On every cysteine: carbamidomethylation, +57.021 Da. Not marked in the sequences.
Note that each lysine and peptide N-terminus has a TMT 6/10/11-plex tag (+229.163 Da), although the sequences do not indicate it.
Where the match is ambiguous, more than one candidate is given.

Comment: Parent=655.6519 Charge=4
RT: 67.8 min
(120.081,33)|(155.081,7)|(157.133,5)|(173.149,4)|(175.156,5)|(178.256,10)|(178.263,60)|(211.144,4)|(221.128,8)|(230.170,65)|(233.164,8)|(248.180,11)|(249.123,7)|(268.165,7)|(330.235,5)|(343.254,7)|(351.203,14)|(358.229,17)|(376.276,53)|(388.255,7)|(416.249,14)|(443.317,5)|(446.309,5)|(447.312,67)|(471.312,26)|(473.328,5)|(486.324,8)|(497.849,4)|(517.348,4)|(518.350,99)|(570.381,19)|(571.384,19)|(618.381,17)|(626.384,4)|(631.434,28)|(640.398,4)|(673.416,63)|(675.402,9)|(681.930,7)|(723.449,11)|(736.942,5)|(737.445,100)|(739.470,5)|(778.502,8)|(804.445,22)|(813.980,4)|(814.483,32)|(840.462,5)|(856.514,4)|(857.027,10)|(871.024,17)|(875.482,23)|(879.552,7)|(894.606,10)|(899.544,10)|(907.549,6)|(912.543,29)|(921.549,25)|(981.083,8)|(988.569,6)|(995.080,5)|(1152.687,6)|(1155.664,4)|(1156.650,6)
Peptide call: QIFGEAIKQPGITFIAAK (secure, 99%)
Molecular formula: C115[13C]12H206N25[15N]3O30 | Theoretical neutral mass: 2618.5768 Da | Error: +0.6 ppm | Explained intensity: 72% | Bond coverage: 16 of 17 | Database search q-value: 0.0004 | From protein: Cathepsin D (Ctsd, G3I4W7) | Organism: Cricetulus griseus | Neutral mass: 2618.578 Da
Peak annotations: y1 376.276, y2 447.312, y3 518.350, y4 631.434, y5 778.502, y6 879.552, b1 358.229, b2 471.312, b3 618.381, b4 675.402, b5 804.445, b6 875.482, b7 988.569, b8++ 673.416, b9++ 737.445, b11++ 814.483, b12++ 871.024, b13++ 921.549, b14++ 995.080, b13-H2O++ 912.543, a1 330.235, a2 443.317, internal-PG 155.081, internal-TF-CO 221.128, internal-TF 249.123, internal-PGI 268.165, internal-KQ 486.324, internal-KQPG 640.398, imm F 120.081, whole tag 230.170

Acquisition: Material from Cricetulus griseus was analysed. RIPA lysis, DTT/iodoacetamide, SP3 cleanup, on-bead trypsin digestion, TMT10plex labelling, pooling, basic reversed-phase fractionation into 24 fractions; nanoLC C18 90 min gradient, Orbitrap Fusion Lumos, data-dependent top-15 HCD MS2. Experimental condition: tmt channels: CHO-K1-IgG cells, CHL-YN-IgG cells, lung tissue (triplicates); fraction: 23. Proteins were digested with trypsin. Recorded with HCD fragmentation (instrument: Orbitrap Fusion Lumos).